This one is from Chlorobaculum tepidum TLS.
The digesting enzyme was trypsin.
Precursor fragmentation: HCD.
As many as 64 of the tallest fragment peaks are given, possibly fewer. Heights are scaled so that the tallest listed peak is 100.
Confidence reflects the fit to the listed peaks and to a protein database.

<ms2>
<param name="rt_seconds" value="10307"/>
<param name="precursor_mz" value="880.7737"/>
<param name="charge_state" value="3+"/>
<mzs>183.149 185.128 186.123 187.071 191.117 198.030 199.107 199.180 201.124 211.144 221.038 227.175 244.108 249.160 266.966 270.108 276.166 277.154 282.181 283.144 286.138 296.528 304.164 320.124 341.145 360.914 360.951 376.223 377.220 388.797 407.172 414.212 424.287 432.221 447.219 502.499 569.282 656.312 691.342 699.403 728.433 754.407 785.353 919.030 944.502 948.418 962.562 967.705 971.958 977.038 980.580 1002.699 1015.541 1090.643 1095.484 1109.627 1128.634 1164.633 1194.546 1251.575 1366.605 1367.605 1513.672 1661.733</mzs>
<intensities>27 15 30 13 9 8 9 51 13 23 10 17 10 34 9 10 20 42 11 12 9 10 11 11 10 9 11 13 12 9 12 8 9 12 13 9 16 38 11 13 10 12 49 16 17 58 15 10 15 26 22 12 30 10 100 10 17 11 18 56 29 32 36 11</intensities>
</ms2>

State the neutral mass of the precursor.
From (m/z − 1.00728) × 3 we get 2639.299 Da.

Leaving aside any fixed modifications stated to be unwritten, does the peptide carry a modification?
No, none to report.

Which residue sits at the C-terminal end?
That is arginine (R).

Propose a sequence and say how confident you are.
LIGKGETPIAFFDGVFYESHQER (confidence 99%)

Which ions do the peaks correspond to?
183.149 [internal PI-CO] | 185.128 [internal IA] | 186.123 [internal GK] | 187.071 [internal GE] | 199.107 [internal TP] | 199.180 [a2+] | 211.144 [internal PI] | 227.175 [b2+] | 282.181 [internal PIA] | 304.164 [y2+] | 320.124 [internal FDG] | 414.212 [y3-H2O+] | 432.221 [y3+] | 569.282 [y4+] | 656.312 [y5+] | 691.342 [internal PIAFFD] | 699.403 [b7+] | 785.353 [y6+] | 948.418 [y7+] | 962.562 [b10-H2O+] | 980.580 [b10+] | 1095.484 [y8+] | 1109.627 [b11-H2O+] | 1194.546 [y9+] | 1251.575 [y10+] | 1366.605 [y11+] | 1367.605 [y11+ iso1] | 1513.672 [y12+]

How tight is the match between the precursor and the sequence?
The m/z should be 880.7746 in theory, so the error is -1.0 ppm.

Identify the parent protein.
Uncharacterized protein (CT1940, Q8KB51), residues 25 to 47.

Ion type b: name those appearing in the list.
b2, b7 and b10.